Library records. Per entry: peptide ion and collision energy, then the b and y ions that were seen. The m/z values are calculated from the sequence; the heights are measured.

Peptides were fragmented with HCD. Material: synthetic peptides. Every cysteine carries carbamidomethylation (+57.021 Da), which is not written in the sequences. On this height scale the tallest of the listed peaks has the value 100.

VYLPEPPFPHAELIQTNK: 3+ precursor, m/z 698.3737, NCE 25
263.139 -- 88 "b2"
362.203 -- 2 "y3"
376.223 -- 20 "b3"
490.262 -- 1 "y4"
575.814 -- 2 "y10²⁺"
602.318 -- 1 "b5"
697.875 -- 2 "y12²⁺"
746.401 -- 100 "y13²⁺"
802.430 -- 4 "b14²⁺"
810.923 -- 3 "y14²⁺"
859.449 -- 90 "y15²⁺"
915.991 -- 15 "y16²⁺"
916.510 -- 17 "y8"
916.983 -- 7 "b16²⁺"
1150.621 -- 3 "y10"

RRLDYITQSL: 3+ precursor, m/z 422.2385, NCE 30
132.102 -- 67 "y1"
157.108 -- 2 "b2²⁺"
219.134 -- 39 "y2"
271.164 -- 98 "b4²⁺"
352.696 -- 45 "b5²⁺"
409.238 -- 58 "b6²⁺"
459.761 -- 67 "b7²⁺"
523.791 -- 100 "b8²⁺"
541.320 -- 12 "b4"
567.307 -- 32 "b9²⁺"
704.384 -- 5 "b5"
817.468 -- 4 "b6"
1046.574 -- 1 "b8"

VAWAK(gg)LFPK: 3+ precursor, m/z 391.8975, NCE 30
147.113 -- 20 "y1"
171.113 -- 30 "b2"
244.166 -- 100 "y2"
357.192 -- 5 "b3"
373.732 -- 2 "y5²⁺"
391.234 -- 42 "y3"
409.250 -- 5 "y6²⁺"
428.229 -- 4 "b4"
465.763 -- 2 "b7²⁺"
502.290 -- 6 "y7²⁺"
504.318 -- 25 "y4"
746.456 -- 19 "y5"
817.493 -- 46 "y6"

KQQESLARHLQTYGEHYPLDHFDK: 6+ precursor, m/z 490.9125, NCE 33
147.113 -- 43 "y1"
221.103 -- 3 "y5³⁺"
257.161 -- 11 "b2"
262.140 -- 32 "y2"
273.637 -- 22 "y4²⁺"
291.148 -- 8 "y7³⁺"
331.151 -- 5 "y5²⁺"
385.219 -- 14 "b3"
387.693 -- 5 "y6²⁺"
391.189 -- 11 "y9³⁺"
397.891 -- 5 "b10³⁺"
409.208 -- 32 "y3"
436.219 -- 100 "y7²⁺"
440.577 -- 11 "b11³⁺"
453.211 -- 5 "y11³⁺"
471.262 -- 5 "b8²⁺"
474.260 -- 5 "b12³⁺"
507.565 -- 3 "y12³⁺"
514.262 -- 8 "b4"
517.751 -- 11 "y8²⁺"
539.791 -- 19 "b9²⁺"
546.267 -- 19 "y4"
547.622 -- 3 "b14³⁺"
586.280 -- 5 "y9²⁺"
590.636 -- 5 "b15³⁺"
596.333 -- 8 "b10²⁺"
601.294 -- 5 "b5"
636.322 -- 8 "b16³⁺"
660.363 -- 5 "b11²⁺"
661.294 -- 16 "y5"
679.312 -- 8 "y11²⁺"
710.886 -- 3 "b12²⁺"
760.844 -- 3 "y12²⁺"
774.378 -- 14 "y6"
811.368 -- 3 "y13²⁺"
820.929 -- 8 "b14²⁺"
871.431 -- 24 "y7"
885.450 -- 14 "b15²⁺"

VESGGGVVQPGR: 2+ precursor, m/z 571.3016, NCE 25
229.118 -- 70 "b2"
316.150 -- 9 "b3"
329.193 -- 58 "y3"
385.219 -- 4 "y8²⁺"
457.252 -- 45 "y4"
487.215 -- 6 "b6"
521.767 -- 5 "y11²⁺"
556.320 -- 47 "y5"
586.283 -- 13 "b7"
655.389 -- 8 "y6"
685.352 -- 8 "b8"
712.410 -- 14 "y7"
769.432 -- 15 "y8"
813.410 -- 9 "b9"
826.453 -- 23 "y9"
913.485 -- 100 "y10"
1042.528 -- 4 "y11"

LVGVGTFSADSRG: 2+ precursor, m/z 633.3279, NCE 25
213.160 -- 41 "b2"
270.181 -- 36 "b3"
319.172 -- 16 "y3"
369.250 -- 18 "b4"
426.271 -- 3 "b5"
434.199 -- 4 "y4"
449.207 -- 4 "y9²⁺"
498.741 -- 4 "y10²⁺"
505.237 -- 8 "y5"
527.252 -- 21 "y11²⁺"
527.319 -- 2 "b6"
576.786 -- 13 "y12²⁺"
592.269 -- 26 "y6"
595.812 -- 1 "b12²⁺"
674.387 -- 2 "b7"
739.337 -- 27 "y7"
840.385 -- 18 "y8"
897.406 -- 100 "y9"
947.483 -- 2 "b10"
996.474 -- 10 "y10"
1053.496 -- 78 "y11"
1152.564 -- 2 "y12"

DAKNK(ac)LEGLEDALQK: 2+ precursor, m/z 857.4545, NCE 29
147.113 -- 33 "y1"
275.171 -- 45 "y2"
315.166 -- 7 "b3"
388.255 -- 25 "y3"
429.209 -- 33 "b4"
459.293 -- 55 "y4"
574.320 -- 36 "y5"
599.315 -- 64 "b5"
628.312 -- 9 "b11²⁺"
703.362 -- 38 "y6"
712.399 -- 50 "b6"
764.422 -- 78 "y13²⁺"
799.941 -- 72 "y14²⁺"
816.446 -- 8 "y7"
841.441 -- 42 "b7"
873.468 -- 100 "y8"
1002.510 -- 98 "y9"
1011.547 -- 19 "b9"
1115.594 -- 90 "y10"
1140.589 -- 10 "b10"
1255.616 -- 35 "b11"
1285.700 -- 32 "y11"
1326.654 -- 18 "b12"
1399.743 -- 61 "y12"
1439.738 -- 18 "b13"
1567.796 -- 9 "b14"

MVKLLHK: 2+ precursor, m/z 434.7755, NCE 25
147.113 -- 47 "y1"
231.116 -- 18 "b2"
284.172 -- 16 "y2"
319.721 -- 24 "y5²⁺"
359.211 -- 3 "b3"
361.723 -- 5 "b6²⁺"
369.255 -- 23 "y6²⁺"
397.256 -- 14 "y3"
472.295 -- 13 "b4"
510.340 -- 34 "y4"
585.379 -- 11 "b5"
638.435 -- 100 "y5"
722.438 -- 33 "b6"
737.503 -- 36 "y6"